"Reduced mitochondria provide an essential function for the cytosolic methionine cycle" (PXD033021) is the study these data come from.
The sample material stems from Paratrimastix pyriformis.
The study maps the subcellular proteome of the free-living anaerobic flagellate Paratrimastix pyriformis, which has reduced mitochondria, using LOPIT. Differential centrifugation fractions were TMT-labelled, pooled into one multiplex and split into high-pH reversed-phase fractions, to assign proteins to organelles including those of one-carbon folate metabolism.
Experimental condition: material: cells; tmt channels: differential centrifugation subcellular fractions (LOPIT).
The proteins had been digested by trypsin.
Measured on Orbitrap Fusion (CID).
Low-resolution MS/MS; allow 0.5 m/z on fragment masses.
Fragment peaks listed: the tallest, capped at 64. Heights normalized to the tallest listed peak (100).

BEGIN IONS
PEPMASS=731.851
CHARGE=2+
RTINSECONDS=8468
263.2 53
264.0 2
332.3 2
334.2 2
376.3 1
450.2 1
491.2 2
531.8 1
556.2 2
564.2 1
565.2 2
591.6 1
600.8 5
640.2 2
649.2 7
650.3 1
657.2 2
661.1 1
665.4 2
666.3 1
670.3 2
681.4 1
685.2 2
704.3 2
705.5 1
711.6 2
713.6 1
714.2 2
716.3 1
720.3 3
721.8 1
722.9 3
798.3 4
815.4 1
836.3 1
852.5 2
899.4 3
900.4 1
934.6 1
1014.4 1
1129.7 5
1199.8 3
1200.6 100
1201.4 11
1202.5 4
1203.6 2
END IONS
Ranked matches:
  [TMT6plex]-YYELTDDAPF 99%
Modified residues: a TMT 6/10/11-plex tag on the N-terminus | Formula: C66[13C]4H96N11[15N]O22 | Intensity explained: 68% | Cleavages seen: 4 of 9 | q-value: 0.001 | Species: Paratrimastix pyriformis | Neutral mass: 1461.687 Da | Peptide ends: one end was not made by the enzyme
Marked peaks:
b8 1200.6
y2 263.2
b7 1129.7
b4 798.3
precursor-H2O^2 722.9
b5 899.4
a3 657.2
b5 isotope 900.4